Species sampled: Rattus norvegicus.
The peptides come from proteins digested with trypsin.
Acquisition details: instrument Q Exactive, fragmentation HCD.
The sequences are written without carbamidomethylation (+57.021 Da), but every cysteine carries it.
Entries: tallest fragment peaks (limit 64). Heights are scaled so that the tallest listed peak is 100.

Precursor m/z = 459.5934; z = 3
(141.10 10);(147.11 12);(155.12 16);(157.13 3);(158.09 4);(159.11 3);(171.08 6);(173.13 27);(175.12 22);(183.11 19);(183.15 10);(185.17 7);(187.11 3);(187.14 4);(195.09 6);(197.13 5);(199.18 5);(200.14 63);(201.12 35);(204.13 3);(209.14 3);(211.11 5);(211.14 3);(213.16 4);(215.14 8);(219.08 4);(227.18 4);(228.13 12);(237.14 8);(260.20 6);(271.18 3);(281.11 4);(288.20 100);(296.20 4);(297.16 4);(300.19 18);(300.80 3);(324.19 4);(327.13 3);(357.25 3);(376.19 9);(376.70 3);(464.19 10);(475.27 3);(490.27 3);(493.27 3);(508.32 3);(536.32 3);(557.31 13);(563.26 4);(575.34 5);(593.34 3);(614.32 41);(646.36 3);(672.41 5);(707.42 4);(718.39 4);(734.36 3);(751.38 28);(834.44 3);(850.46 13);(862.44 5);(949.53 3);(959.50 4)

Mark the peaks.
288.20 is y2; 200.14 is a2; 614.32 is y6; 201.12 is internal-LS; 751.38 is y7; 173.13 is internal-LS-CO; 175.12 is y1; 183.11 is internal-LS-H2O; 300.19 is internal-SLV; 557.31 is y5; 850.46 is y8; 228.13 is b2; 376.19 is y7²⁺; 237.14 is internal-VH; 185.17 is internal-LV-CO; 195.09 is internal-HG; 211.11 is b2-NH3; 158.09 is y1-NH3; 213.16 is internal-LV; 297.16 is b3-H2O; 271.18 is y2-NH3; 949.53 is y9; 734.36 is y7-NH3; 475.27 is y9²⁺; 209.14 is internal-VH-CO; 327.13 is internal-GPGD

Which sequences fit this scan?
  NLSLVVHGPGDIR	high

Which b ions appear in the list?
b2.

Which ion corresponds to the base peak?
Peak m/z 288.20 -> y2: the last 2 residues (IR), charge 1+.

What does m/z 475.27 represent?
m/z 475.27 is due to y9²⁺, that is, the last 9 residues (VVHGPGDIR), charge 2+.